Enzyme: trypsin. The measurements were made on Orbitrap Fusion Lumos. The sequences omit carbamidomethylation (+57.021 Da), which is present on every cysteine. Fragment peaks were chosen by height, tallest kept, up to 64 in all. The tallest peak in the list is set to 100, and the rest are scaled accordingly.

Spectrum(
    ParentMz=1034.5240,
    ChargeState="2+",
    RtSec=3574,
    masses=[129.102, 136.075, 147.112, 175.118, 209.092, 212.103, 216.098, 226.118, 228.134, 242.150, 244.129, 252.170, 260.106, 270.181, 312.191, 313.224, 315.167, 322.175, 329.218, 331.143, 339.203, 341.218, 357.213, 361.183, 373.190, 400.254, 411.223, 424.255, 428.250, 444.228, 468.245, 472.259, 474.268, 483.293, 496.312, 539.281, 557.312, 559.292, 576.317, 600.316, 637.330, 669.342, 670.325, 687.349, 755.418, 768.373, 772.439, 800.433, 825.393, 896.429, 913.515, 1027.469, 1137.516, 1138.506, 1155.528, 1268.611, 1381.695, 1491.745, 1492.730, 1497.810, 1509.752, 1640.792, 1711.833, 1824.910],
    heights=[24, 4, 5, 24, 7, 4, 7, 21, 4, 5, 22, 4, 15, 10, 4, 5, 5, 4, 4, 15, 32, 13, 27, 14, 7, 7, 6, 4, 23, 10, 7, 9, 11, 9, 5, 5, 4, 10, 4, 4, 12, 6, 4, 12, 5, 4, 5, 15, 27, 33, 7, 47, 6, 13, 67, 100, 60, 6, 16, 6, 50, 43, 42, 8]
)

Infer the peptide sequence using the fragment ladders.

The 2+ precursor at m/z 1034.5240 corresponds to a neutral mass of 2067.033 Da.

Reading from the C-terminal end, the y series starts at water plus a proton (19.018):
y1 175.118: +156.100 = R
y? 361.183: +186.065 = a gap (could be W, or A + D, or E + G, in either order)
y? 474.268: +113.085 = L/I
y? 637.330: +163.062 = Y
y? 768.373: +131.043 = M
y? 825.393: +57.020 = G
y? 896.429: +71.036 = A
y? 1027.469: +131.040 = M
y? 1155.528: +128.059 = Q
y? 1268.611: +113.083 = L/I
y? 1381.695: +113.084 = L/I
y? 1509.752: +128.057 = Q
y? 1640.792: +131.040 = M
y? 1711.833: +71.041 = A
y? 1824.910: +113.077 = L/I
MH+ exceeds the last y ion by 243.13, corresponding to a gap (could be D + K, or R + S, in either order)

b series from the N-terminal end, starting value H+ (1.007):
b2 244.129: +243.122 = a gap (could be D + K, or R + S, in either order)
b3 357.213: +113.084 = L/I
b4 428.250: +71.037 = A
b5 559.292: +131.042 = M
b6 687.349: +128.057 = Q
b7 800.433: +113.084 = L/I
b8 913.515: +113.082 = L/I

Partial sequence: (243.122 Da)LAMQLLQMAGMYL(186.065 Da)R. L is written for L/I.

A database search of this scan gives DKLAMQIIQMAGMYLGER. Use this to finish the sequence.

DK accounts for the 243.122 gap (calc. 243.122).
GE accounts for the 186.065 gap (calc. 186.064).
Whole peptide: calculated 2067.032 Da, measured 2067.033.

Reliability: 0.99
Peak labels: 136.075 [immonium Y], 175.118 [y_1], 226.118 [b_2-H2O], 242.150 [int(QI)], 244.129 [b_2], 260.106 [int(MQ)], 313.224 [int(KLA)], 329.218 [a_3], 331.143 [int(AMQ)], 339.203 [b_3-H2O], 357.213 [b_3], 361.183 [y_3], 373.190 [int(MQI)], 400.254 [a_4], 411.223 [b_4-NH3], 428.250 [b_4], 444.228 [int(LAMQ)], 474.268 [y_4], 483.293 [int(QIIQ)], 559.292 [b_5], 637.330 [y_5], 669.342 [b_6-H2O], 670.325 [b_6-NH3], 687.349 [b_6], 768.373 [y_6], 772.439 [a_7], 800.433 [b_7], 825.393 [y_7], 896.429 [y_8], 913.515 [b_8], 1027.469 [y_9], 1137.516 [y_10-H2O], 1138.506 [y_10-NH3], 1155.528 [y_10], 1268.611 [y_11], 1381.695 [y_12], 1491.745 [y_13-H2O], 1492.730 [y_13-NH3], 1509.752 [y_13], 1640.792 [y_14], 1711.833 [y_15], 1824.910 [y_16]